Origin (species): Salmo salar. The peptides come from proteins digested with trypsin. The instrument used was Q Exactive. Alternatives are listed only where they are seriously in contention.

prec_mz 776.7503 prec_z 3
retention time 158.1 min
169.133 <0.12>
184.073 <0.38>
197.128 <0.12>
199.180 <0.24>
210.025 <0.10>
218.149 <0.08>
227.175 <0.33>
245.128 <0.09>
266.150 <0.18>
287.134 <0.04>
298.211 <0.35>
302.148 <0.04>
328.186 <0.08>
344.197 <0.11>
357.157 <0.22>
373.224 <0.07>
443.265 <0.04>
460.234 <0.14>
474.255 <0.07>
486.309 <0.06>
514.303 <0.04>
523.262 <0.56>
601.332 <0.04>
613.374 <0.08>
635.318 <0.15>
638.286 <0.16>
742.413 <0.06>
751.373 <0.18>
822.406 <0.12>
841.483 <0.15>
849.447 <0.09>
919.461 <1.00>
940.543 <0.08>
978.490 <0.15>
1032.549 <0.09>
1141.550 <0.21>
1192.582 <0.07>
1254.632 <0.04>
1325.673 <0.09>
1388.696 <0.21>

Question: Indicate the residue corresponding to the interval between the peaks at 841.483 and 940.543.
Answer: Gap 99.060: valine (V), residue mass 99.068.

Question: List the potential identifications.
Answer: EVVLGPFVVPVC(+57.02)LPALDGSFGR [almost certain]

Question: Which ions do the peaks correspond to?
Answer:
  523.262 y5
  638.286 y6
  751.373 y7
  822.406 y8
  919.461 y9
  460.234 y9^2
  1032.549 y10
  1192.582 y11
  1388.696 y13
  328.186 b3
  742.413 b7
  841.483 b8
  940.543 b9
  169.133 internal VP-CO
  197.128 internal VP
  245.128 internal PF
  302.148 internal GPF
  344.197 internal PFV
  357.157 internal PVC(+57.02)
  443.265 internal PFVV
Another precursor seems to contribute: LLALYETISQAMKA/2 at m/z 776.43, with y2 218.149, b2 227.175, b3 298.211, y6 635.318, y8 849.447, y9 978.490, y10 1141.550, y11 1254.632, y12 1325.673